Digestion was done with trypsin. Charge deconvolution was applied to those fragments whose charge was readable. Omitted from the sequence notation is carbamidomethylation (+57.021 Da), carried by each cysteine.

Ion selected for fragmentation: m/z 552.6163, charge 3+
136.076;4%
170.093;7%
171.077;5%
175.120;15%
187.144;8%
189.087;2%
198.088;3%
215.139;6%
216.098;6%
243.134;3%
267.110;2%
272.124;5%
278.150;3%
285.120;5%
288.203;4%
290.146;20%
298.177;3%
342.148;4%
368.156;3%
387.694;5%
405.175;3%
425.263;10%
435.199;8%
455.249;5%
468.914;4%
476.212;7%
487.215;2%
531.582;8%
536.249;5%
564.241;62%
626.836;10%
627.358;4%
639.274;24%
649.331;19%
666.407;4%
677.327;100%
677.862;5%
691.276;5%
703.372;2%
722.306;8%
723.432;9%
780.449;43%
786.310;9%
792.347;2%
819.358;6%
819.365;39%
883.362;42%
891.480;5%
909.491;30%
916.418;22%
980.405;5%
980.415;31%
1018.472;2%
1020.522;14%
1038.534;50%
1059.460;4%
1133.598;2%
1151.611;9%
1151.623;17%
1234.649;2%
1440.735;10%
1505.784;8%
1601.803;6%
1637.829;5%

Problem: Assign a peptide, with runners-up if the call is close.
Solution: GGTSTTLEEGGIQHIR
Estimated probability: 0.99
Alternative assignments: n/a

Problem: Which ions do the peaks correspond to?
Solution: {"y1": 175.120, "b3-H2O": 198.088, "b3": 216.098, "b4-H2O": 285.120, "y2": 288.203, "y3": 425.263, "y8 2+": 455.249, "b6-H2O": 487.215, "y11 2+": 626.836, "y5": 666.407, "y6": 723.432, "y7": 780.449, "y8-H2O": 891.480, "y8": 909.491, "y9-H2O": 1020.522, "y9": 1038.534, "y10-H2O": 1133.598, "y10": 1151.611, "y11-H2O": 1234.649, "y13": 1440.735}

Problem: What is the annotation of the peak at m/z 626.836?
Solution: Ion: y11 2+. m/z: 626.836. Corresponds to the last 11 residues (TLEEGGIQHIR), charge 2+.